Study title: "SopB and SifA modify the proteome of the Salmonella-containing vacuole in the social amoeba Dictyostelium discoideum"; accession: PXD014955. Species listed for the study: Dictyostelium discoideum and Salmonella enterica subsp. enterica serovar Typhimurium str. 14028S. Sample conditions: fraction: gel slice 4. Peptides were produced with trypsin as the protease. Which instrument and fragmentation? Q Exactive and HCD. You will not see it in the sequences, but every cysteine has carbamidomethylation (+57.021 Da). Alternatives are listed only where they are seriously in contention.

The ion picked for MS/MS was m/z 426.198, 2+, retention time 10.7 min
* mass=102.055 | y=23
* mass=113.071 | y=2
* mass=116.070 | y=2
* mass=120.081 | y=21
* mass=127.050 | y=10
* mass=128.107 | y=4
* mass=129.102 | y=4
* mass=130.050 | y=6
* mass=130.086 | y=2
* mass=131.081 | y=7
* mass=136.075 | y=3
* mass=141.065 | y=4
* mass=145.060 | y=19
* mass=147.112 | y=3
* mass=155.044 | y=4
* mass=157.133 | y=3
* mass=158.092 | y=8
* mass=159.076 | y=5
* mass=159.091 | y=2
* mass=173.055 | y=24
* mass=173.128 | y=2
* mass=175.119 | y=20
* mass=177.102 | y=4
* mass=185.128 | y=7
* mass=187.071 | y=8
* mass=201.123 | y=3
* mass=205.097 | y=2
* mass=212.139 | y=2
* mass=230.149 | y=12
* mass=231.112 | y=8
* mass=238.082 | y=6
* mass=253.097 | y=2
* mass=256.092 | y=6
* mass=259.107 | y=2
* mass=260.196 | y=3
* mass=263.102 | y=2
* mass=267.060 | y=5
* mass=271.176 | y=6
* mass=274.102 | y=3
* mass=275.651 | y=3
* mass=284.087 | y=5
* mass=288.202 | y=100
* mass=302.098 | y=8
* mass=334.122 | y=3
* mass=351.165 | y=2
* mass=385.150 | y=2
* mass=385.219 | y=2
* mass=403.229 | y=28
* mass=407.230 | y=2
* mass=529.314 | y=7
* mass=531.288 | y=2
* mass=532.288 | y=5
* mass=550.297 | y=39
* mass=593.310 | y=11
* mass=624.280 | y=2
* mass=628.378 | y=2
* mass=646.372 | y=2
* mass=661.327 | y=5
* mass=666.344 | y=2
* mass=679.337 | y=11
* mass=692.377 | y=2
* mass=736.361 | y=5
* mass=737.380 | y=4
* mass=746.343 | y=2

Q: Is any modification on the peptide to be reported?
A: No, there is none to report.

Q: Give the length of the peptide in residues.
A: 7 amino acid residues.

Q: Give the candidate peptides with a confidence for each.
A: DGEFDLR (0.99)

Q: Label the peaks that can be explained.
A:
288.20	y_2
550.30	y_4
403.23	y_3
173.06	b_2
102.06	imm(E)
120.08	imm(F)
175.12	y_1
145.06	a_2
679.34	y_5
187.07	int GE
302.10	b_3
158.09	y_1-NH3
271.18	y_2-NH3
661.33	y_5-H2O
284.09	b_3-H2O
159.08	int GE-CO
736.36	y_6
532.29	y_4-H2O
155.04	b_2-H2O
275.65	y_4++
274.10	a_3
263.10	int FD
385.22	y_3-H2O

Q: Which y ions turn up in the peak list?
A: y1, y2, y3, y4, y5 and y6.

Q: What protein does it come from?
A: Uncharacterized protein (DDB_G0290959, Q54FB1, Dictyostelium discoideum), residues 608 to 614; it is shared, with other genes numbering 1.

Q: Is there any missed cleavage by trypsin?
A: None were missed.

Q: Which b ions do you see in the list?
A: b2 and b3.